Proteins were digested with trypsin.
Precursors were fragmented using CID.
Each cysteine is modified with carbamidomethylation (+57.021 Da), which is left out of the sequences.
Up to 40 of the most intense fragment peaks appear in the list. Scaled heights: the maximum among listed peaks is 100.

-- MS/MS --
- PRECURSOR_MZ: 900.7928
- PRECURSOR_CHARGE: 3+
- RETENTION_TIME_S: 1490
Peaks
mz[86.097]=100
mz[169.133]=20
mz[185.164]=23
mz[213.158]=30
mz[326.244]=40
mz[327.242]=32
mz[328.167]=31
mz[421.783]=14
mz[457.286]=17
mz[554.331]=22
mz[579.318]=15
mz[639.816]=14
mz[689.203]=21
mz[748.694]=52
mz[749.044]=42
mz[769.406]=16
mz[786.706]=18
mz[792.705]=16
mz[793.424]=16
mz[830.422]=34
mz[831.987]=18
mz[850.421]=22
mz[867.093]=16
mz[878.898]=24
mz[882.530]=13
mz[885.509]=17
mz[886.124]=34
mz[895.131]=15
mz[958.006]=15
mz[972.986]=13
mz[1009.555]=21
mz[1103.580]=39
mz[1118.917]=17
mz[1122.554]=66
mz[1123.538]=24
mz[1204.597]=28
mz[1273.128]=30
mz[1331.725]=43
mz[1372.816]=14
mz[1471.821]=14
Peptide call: IVLMPVHTDADIDKIQLEIQAGSR with a calcium ion in place of two protons (+37.947 Da) (unlocalised)
Confidence in the match: 0.40
Observed mass: 2699.357 Da
Annotated peaks: 793.424 = y14^2; 1122.554 = y20^2; 213.158 = b2; 326.244 = b3; 457.286 = b4; 554.331 = b5; 850.421 = b15^2; 185.164 = a2; 895.131 = precursor-NH3^3; 328.167 = internal-MPV; 86.097 = imm(L/I)